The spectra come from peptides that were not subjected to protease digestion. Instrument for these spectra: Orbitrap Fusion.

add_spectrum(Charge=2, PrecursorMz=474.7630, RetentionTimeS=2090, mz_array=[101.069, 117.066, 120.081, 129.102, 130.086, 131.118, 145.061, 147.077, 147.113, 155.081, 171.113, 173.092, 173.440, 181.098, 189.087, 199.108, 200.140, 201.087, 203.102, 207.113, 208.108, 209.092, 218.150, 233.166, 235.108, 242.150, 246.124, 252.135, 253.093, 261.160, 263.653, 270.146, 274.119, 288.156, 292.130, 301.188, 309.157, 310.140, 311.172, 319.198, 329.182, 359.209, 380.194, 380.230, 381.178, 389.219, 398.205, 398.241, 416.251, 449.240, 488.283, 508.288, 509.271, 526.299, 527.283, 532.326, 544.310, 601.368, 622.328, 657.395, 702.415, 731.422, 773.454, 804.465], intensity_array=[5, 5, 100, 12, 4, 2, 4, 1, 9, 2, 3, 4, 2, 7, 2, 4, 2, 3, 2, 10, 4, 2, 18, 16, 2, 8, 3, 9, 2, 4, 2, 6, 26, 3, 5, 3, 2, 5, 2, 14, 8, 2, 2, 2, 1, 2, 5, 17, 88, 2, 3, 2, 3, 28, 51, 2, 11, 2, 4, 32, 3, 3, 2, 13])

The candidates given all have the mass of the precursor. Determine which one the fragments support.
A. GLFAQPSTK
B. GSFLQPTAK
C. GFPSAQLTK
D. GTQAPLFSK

B

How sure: 0.99
Fragment assignments: a2 = 117.066; immonium F = 120.081; y1-H2O = 129.102; y1-NH3 = 130.086; b2 = 145.061; y1 = 147.113; int(TA-H2O) = 155.081; int(PT-CO) = 171.113; int(TA) = 173.092; int(PT-H2O) = 181.098; int(PT) = 199.108; y2-H2O = 200.140; int(SF-CO) = 207.113; y2 = 218.150; int(FL-CO) = 233.166; int(SF) = 235.108; int(LQ) = 242.150; int(PTA-H2O) = 252.135; int(FL) = 261.160; y5-H2O^2+ = 263.653; int(PTA) = 270.146; b3-H2O = 274.119; b3 = 292.130; y3-H2O = 301.188; y3 = 319.198; int(FLQ) = 389.219; int(QPTA) = 398.205; y4-H2O = 398.241; y4 = 416.251; y5-H2O = 526.299; y5-NH3 = 527.283; y5 = 544.310; y6 = 657.395; y7 = 804.465